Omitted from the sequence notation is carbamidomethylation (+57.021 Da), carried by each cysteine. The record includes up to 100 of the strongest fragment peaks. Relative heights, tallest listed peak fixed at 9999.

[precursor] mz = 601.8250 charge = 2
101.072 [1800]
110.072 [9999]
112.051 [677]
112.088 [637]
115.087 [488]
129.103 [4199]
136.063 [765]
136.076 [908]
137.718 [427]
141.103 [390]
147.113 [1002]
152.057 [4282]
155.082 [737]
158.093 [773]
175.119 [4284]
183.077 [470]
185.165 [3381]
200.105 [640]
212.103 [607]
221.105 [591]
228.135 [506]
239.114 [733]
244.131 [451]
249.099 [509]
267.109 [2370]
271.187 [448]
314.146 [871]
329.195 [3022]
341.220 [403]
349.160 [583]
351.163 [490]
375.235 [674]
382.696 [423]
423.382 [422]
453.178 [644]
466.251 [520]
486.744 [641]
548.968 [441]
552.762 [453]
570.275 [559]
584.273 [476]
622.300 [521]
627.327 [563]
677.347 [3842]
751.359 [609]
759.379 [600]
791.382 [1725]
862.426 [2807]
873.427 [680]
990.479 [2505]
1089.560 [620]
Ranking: {"IVQANPNHPGR": 0.99}
Monoisotopic mass: 1201.6316 Da
Bonds covered: 8 of 10
Species: Neurospora crassa
Peaks accounted for:
| m/z | ion |
|---|---|
| 175.119 | y1+ +R |
| 329.195 | y3+ +PG |
| 466.251 | y4+ +H |
| 677.347 | y6+ +PN |
| 791.382 | y7+ +N |
| 862.426 | y8+ +A |
| 990.479 | y9+ +Q |
| 1089.560 | y10+ +V |
| 341.220 | b3+ +IVQ |
| 158.093 | y1-NH3+ |
| 185.165 | a2+ |
| 155.082 | int(PG) |
| 212.103 | int(NP) |
| 228.135 | int(VQ) |
| 314.146 | int(QAN) |
| 349.160 | int(PNH) |
| 101.072 | imm(Q) |
| 110.072 | imm(H) |
| 112.088 | imm(R-NH3) |

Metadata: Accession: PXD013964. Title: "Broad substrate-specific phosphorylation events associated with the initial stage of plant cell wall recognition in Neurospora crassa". Species of origin: Neurospora crassa. The sample: strain: FGSC 2489; genotype: wild type; medium: Vogel's salts, pre-grown on 2% sucrose; treatment: cellobiose; dose: 0.5%; time: 2 minute. Digestion protease: trypsin. MS/MS acquired on Q Exactive.